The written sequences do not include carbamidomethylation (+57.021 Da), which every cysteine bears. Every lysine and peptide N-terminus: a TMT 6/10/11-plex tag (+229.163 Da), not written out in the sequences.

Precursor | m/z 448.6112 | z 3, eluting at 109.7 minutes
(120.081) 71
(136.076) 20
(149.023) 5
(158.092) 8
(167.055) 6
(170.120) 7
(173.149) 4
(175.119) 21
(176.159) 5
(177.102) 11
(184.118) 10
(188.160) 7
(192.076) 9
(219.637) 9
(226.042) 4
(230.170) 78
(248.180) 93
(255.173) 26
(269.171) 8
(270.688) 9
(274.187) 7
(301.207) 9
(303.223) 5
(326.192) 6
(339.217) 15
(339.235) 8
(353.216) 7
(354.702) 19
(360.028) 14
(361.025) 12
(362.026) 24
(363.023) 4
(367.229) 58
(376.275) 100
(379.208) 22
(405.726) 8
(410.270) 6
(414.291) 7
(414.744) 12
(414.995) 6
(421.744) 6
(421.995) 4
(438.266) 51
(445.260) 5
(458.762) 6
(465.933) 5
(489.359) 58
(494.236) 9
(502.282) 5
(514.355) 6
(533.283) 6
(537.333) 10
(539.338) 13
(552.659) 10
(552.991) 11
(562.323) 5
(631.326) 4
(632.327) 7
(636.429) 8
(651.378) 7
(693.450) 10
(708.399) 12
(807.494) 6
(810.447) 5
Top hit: HAVNGFLK
Match probability: 0.99
Elemental formula: C57[13C]8H104N14[15N]2O14 | Precursor mass error: -0.7 ppm | Share of listed intensity explained: 52% | Bonds covered: 7 of 7 | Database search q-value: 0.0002 | From protein: RNA/RNP complex-1-interacting phosphatase (DUSP11, O75319) | Taxon: Homo sapiens | Stretches of unproven order: none
Peak annotations:
376.275 → y1
489.359 → y2
636.429 → y3
693.450 → y4
807.494 → y5
367.229 → b1
184.118 → b1++
438.266 → b2
219.637 → b2++
537.333 → b3
269.171 → b3++
651.378 → b4
326.192 → b4++
708.399 → b5
354.702 → b5++
339.235 → a1
410.270 → a2
120.081 → immonium F
230.170 → tag ion

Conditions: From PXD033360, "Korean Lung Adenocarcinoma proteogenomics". Source organism: Homo sapiens. Sample details: material: lung tissue; clinical group: never-smoker lung adenocarcinoma without EGFR or ALK alteration; extract: tryptic peptides, high-pH reversed-phase fraction, global proteome; fraction: 19. Digestion protease: trypsin. Instrument = Q Exactive; fragmentation = HCD.